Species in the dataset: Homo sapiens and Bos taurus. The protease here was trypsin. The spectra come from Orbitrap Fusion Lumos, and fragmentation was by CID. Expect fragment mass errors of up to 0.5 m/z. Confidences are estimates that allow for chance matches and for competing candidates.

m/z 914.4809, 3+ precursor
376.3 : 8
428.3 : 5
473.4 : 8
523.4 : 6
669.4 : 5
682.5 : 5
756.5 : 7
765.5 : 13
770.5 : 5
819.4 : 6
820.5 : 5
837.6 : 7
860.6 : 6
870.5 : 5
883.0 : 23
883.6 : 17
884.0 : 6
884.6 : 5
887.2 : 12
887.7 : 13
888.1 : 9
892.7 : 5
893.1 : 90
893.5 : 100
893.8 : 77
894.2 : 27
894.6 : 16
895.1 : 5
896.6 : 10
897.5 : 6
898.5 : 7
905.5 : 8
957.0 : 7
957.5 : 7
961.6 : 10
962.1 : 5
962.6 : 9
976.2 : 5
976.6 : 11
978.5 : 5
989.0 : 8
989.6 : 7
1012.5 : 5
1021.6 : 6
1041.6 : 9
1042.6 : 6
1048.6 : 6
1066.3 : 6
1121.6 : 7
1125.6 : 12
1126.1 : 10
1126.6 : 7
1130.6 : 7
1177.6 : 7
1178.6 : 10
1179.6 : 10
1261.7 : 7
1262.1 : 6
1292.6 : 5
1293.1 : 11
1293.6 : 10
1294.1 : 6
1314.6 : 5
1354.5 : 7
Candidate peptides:
* (tmt)-M(ox)DAQEHK(tmt)LC(cam)LFEGANFK(tmt) (secure)
Mods: a TMT 6/10/11-plex tag on the N-terminus, oxidation on M1, a TMT 6/10/11-plex tag on K7, carbamidomethylation on C9 and a TMT 6/10/11-plex tag on K17
Calculated monoisotopic mass: 2740.4285 Da
Precursor mass error: -2.8 ppm
Matched intensity: 26%
Bonds covered: 8 of 16
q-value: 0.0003
Protein: Beta-crystallin B1 (CRYBB1, P07318)
Peak annotations:
376.3 → y(1)
523.4 → y(2)
765.5 → y(5)
894.6 → y(6)
1041.6 → y(7)
893.5 → y(11)^2
961.6 → y(12)^2
1125.6 → y(15)^2
957.5 → b(6)
989.0 → b(12)^2
1042.6 → y(7) 13C